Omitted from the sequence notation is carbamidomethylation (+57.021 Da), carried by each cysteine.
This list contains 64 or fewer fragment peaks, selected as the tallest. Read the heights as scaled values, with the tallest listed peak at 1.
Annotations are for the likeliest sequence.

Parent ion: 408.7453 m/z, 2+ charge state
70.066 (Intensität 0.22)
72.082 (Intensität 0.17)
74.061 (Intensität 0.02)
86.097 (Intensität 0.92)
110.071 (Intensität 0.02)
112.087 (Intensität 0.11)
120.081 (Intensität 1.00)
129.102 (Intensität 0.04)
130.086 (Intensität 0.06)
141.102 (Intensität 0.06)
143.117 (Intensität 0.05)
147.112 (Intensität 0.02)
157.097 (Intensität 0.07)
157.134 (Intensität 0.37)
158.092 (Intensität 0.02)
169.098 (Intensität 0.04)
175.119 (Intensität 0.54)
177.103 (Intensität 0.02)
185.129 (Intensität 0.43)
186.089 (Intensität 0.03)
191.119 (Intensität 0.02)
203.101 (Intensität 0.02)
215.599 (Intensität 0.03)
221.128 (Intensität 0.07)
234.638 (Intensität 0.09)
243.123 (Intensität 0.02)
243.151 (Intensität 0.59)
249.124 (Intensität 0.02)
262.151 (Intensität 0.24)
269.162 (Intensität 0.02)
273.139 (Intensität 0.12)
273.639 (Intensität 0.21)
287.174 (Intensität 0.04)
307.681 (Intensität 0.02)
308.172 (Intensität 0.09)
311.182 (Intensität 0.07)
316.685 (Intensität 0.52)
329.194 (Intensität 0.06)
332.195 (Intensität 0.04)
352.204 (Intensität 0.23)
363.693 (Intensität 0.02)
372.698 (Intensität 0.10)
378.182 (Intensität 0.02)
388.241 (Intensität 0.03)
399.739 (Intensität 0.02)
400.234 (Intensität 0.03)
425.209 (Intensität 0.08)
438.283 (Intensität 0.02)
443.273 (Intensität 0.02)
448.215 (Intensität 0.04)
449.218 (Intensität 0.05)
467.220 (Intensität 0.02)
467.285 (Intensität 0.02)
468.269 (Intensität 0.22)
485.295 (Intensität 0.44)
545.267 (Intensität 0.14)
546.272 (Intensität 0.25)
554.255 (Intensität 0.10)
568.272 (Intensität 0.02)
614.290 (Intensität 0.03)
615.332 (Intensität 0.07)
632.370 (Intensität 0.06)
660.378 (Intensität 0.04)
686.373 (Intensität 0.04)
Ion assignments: 70.07 [immonium P], 86.10 [immonium L/I], 112.09 [immonium R-NH3], 120.08 [immonium F], 157.13 [a2], 158.09 [y1-NH3], 175.12 [y1], 185.13 [b2], 234.64 [y4-NH3++], 243.15 [y4++], 308.17 [y5-NH3++], 311.18 [internal PGR], 316.69 [y5++], 332.20 [b3], 352.20 [y6++], 388.24 [y3], 399.74 [prec-H2O++], 400.23 [prec-NH3++], 467.29 [y4-H2O], 485.30 [y4], 615.33 [y5-NH3], 632.37 [y5], 686.37 [y6-NH3]
Hits:
1. LAFPGRR (very likely, 95%)
PTMs: none
Formula: C37H61N13O8
Calculated mass: 815.4766 Da
Precursor error: -0.7 ppm
Intensity explained: 69%
Bonds covered: 5 of 6
From protein: Glucosidase (FRAAL3656, Q0RJL3)
Organism: Frankia alni
Precursor neutral mass: 815.476 Da
Order not shown by the fragments: G5-R6

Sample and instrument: Source organism: Frankia alni ACN14a. Conditions of this sample: strain: ACN14a. Protein cleavage by trypsin. These spectra were measured on Q Exactive.